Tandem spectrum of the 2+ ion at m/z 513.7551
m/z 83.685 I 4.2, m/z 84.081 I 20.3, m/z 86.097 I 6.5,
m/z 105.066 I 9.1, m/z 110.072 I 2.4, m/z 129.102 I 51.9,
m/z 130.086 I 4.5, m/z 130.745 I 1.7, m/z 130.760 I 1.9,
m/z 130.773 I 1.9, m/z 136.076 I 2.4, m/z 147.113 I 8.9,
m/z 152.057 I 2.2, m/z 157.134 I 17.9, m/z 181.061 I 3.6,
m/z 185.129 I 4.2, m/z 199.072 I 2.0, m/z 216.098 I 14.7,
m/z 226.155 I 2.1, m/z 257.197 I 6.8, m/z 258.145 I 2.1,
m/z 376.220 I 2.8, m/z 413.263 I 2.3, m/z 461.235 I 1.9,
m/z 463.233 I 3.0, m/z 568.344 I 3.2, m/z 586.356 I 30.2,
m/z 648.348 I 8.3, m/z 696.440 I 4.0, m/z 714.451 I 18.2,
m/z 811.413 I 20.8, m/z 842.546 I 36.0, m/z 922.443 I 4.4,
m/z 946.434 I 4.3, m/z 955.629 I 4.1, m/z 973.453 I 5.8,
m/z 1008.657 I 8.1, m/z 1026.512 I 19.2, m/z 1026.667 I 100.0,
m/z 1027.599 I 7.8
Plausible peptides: {"SQYGKMANK": "99%"}
Elemental formula: C43H71N13O14S
Monoisotopic mass: 1025.4964 Da
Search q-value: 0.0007
Precursor neutral mass: 1025.496 Da
Ion assignments:
84.081 Imm-K-17
129.102 y1-18
130.086 y1-17
136.076 Imm-Y
147.113 y1
199.072 b2-17
216.098 b2
463.233 y4
648.348 y6
811.413 y7
922.443 y8-17
Likely interfering peptide: AIKKPLTQK, charge 2, m/z 513.84; its peaks: b2 185.129, y3 376.220, y5 586.356, y6 714.451, y7 842.546, y8 955.629

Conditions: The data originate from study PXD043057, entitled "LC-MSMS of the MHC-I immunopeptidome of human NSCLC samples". The sample under study is from Homo sapiens. Was there a digestion step? No, the peptides were measured without protease treatment. Spectra were acquired on orbitrap.